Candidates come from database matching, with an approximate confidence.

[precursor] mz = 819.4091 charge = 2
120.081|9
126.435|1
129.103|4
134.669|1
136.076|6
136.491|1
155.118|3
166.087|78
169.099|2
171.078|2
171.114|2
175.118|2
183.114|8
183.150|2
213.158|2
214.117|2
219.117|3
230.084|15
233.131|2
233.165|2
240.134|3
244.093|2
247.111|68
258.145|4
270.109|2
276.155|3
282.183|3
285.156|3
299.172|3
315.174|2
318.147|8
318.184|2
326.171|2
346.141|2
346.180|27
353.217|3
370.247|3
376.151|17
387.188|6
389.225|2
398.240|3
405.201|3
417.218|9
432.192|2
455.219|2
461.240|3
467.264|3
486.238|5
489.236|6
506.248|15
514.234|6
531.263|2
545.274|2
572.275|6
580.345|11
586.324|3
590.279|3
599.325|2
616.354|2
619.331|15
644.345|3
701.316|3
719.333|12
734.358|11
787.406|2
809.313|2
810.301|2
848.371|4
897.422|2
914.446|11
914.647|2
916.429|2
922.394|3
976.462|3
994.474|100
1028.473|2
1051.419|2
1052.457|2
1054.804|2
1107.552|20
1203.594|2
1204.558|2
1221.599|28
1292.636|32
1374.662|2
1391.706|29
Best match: VM[Oxidation]VANLPYDLTEEK (99%)
Mods: oxidation on M2
Calculated monoisotopic mass: 1636.8018 Da
Precursor error: +1.1 ppm
Matched intensity: 70%
Bond coverage: 11 of 13
Observed mass: 1636.804 Da
Residues whose order the peaks leave open: V1-M2, E13-K14
What each peak is:
129.103  y1-H2O
136.076  imm Y
171.114  internal VA
183.114  b2-CH4SO
219.117  a2
247.111  b2
258.145  y2-H2O
276.155  y2
282.183  b3-CH4SO
285.156  internal VAN
299.172  internal ANL
318.147  internal M[Oxidation]VA
318.184  a3
346.180  b3
353.217  b4-CH4SO
376.151  internal PYD
387.188  y3-H2O
389.225  a4
398.240  internal VANL
405.201  y3
417.218  b4
432.192  internal M[Oxidation]VAN
467.264  b5-CH4SO
489.236  internal LPYD
506.248  y4
514.234  b5-NH3
531.263  b5
545.274  y9-H2O²⁺
580.345  b6-CH4SO
590.279  internal PYDLT
616.354  a6
619.331  y5
644.345  b6
734.358  y6
787.406  precursor-CH4SO²⁺
897.422  y7
976.462  y8-H2O
994.474  y8
1107.552  y9
1203.594  y10-H2O
1221.599  y10
1292.636  y11
1391.706  y12

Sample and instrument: Source species: Verticillium dahliae JR2. Conditions of this sample: strain: JR2; material: mycelium; medium: potato dextrose medium; time: 72 h growth; extract: GFP-Trap affinity pull-down. The protease used was trypsin. The instrument was Q Exactive HF. The software merged each recognised isotope cluster into one peak at charge 1.